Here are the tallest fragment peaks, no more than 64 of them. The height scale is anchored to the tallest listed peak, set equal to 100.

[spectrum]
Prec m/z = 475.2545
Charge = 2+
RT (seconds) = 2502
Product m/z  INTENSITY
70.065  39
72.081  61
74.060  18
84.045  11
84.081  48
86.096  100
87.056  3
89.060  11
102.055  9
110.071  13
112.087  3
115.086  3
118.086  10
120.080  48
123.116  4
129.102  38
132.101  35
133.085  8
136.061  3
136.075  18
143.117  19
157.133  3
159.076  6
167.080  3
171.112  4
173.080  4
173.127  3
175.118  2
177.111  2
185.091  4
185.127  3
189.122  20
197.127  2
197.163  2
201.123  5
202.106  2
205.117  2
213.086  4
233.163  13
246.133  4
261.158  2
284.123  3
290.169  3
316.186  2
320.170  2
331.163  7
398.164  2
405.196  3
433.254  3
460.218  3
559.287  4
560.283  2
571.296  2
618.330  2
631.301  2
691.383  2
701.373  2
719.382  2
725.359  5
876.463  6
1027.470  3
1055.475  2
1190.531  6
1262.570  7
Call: KLCDVTTGL (firm)
PTMs: none | Precursor error: -0.6 ppm | Intensity explained: 44% | Bond coverage: 5 of 8 | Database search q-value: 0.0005 | Taxon: Homo sapiens | Measured neutral mass: 948.494 Da | Stretches of unproven order: K1-D4
Peaks accounted for: 72.081 is imm V, 74.060 is imm T, 84.081 is imm K-NH3, 86.096 is imm L/I, 132.101 is y1, 171.112 is y2-H2O, 189.122 is y2, 290.169 is y3, 460.218 is b4, 559.287 is b5

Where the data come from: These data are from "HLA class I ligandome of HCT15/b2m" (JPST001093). Sample from Homo sapiens. Digestion protocol: none (no protease). The instrument in this experiment was Q Exactive.